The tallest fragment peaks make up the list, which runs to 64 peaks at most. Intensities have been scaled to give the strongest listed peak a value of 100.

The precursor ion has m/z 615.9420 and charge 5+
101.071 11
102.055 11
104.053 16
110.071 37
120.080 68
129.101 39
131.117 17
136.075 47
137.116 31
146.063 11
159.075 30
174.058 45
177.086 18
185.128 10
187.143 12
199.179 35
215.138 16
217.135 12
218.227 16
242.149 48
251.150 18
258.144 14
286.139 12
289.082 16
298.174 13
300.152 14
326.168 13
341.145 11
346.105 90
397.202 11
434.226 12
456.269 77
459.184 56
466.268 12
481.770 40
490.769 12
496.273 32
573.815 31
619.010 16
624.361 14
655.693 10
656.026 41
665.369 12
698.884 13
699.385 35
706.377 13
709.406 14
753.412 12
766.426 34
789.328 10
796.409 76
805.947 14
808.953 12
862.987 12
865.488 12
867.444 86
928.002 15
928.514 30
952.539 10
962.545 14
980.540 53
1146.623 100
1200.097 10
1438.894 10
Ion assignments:
- 466.268: y3 +KYR
- 665.369: y5 +AQ
- 766.426: y6 +T
- 865.488: y7 +V
- 962.545: y8 +P
- 481.770: y8++
- 1146.623: y10 +PS
- 573.815: y10++
- 698.884: y12++ +HL
- 805.947: y14++ +TI
- 928.002: y16++ +MI
- 619.010: y16+++
- 699.385: y18+++ +LQ
- 456.269: b3 +RWL
- 624.361: b5 +PA
- 796.409: b7 +GD
- 867.444: b8 +A
- 434.226: b8++
- 980.540: b9 +L
- 490.769: b9++
- 952.539: a9
- 185.128: int. AL
- 187.143: int. IT-CO
- 215.138: int. IT
- 242.149: int. LQ
- 251.150: int. IH
- 298.174: int. LPS
- 300.152: int. DAL
- 341.145: int. PAGD
- 101.071: immonium Q
- 104.053: immonium M
- 110.071: immonium H
- 136.075: immonium Y
Matches:
1. RWLPAGDALLQMITIHLPSPVTAQKYR (confident, 99%)
PTMs: none
Precursor error: -3.7 ppm
Matched intensity: 56%
Protein: Elongation factor 2 (EEF2, P13639)
Observed mass: 3074.674 Da
Residues the ladder does not order: R1-L3, P4-A5, G6-D7, L10-Q11, M12-I13, T14-I15, H16-L17, P18-S19, A23-Q24, K25-R27

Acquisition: The sample derives from Homo sapiens. The sample: material: cell lysate; method: SILAC, Q Exactive; silac pair: MCF-10A vs MCF-7. Digestion of the proteins employed trypsin. Fragmentation: HCD.